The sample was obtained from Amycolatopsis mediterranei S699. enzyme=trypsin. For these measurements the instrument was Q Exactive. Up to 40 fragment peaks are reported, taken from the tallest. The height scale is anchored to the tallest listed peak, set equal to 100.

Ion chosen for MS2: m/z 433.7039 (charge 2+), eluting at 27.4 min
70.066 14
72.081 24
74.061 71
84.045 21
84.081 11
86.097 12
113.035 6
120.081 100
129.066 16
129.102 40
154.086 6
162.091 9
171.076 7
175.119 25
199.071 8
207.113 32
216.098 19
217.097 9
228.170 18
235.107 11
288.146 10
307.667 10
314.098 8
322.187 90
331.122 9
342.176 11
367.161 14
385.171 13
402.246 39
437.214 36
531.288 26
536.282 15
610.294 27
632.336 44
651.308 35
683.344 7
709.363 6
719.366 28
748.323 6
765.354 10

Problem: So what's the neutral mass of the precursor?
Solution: 865.393 Da. Working: subtract the proton mass 1.00728 from the m/z, then multiply by 2.

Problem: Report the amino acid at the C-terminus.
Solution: Arginine, written R.

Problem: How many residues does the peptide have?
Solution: Length: 7 residues.

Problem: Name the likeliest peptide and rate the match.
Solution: TNDVDFR [99%]

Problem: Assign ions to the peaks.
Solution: 72.081 imm V, 74.061 a1, 120.081 imm F, 175.119 y1, 199.071 b2-NH3, 216.098 b2, 314.098 b3-NH3, 322.187 y2, 331.122 b3, 437.214 y3, 536.282 y4, 651.308 y5, 748.323 y6-NH3, 765.354 y6
Likely interfering peptide: FSTEGVAR, charge 2, m/z 433.72; its peaks: 235.107 b2, 402.246 y4, 531.288 y5, 632.336 y6, 719.366 y7